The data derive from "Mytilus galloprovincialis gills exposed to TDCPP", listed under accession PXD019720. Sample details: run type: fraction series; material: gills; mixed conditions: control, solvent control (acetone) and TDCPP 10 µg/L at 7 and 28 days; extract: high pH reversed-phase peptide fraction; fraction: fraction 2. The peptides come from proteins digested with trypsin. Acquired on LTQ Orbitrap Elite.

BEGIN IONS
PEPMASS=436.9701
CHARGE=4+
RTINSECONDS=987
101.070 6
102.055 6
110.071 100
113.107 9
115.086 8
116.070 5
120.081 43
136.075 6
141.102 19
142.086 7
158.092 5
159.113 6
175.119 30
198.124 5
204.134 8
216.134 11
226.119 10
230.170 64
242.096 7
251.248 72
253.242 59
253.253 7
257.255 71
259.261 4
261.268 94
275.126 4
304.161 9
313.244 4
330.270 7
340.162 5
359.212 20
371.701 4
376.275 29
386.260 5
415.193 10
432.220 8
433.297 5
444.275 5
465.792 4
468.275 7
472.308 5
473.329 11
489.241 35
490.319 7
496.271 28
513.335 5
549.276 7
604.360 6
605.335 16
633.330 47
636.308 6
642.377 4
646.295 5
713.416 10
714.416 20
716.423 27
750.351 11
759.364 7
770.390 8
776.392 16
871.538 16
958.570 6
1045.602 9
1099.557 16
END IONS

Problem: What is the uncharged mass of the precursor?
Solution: 1743.851 Da [(m/z − 1.00728) × 4].

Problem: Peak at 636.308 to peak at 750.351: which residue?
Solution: The residue matching the gap of 114.043 is asparagine (N), residue mass 114.043.

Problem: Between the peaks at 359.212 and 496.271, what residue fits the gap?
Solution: That is a gap of 137.059, so it matches histidine (H) (residue mass 137.059).

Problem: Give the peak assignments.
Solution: 101.070 -> Q immonium, 102.055 -> E immonium, 110.071 -> H immonium, 120.081 -> F immonium, 158.092 -> y1-17, 175.119 -> y1, 230.170 -> whole tag, 304.161 -> y2, 340.162 -> internal PQN, 359.212 -> b1, 415.193 -> y3-17, 432.220 -> y3, 468.275 -> a2, 489.241 -> y4, 496.271 -> b2, 605.335 -> a3, 633.330 -> b3, 636.308 -> y5, 750.351 -> y6, 770.390 -> b4

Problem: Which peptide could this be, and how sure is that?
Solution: [+229.1629]-EHHHPQNFGQER
How sure: fairly confident

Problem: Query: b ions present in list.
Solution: b1, b2, b3 and b4.

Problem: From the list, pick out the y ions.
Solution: y1, y2, y3, y4, y5 and y6.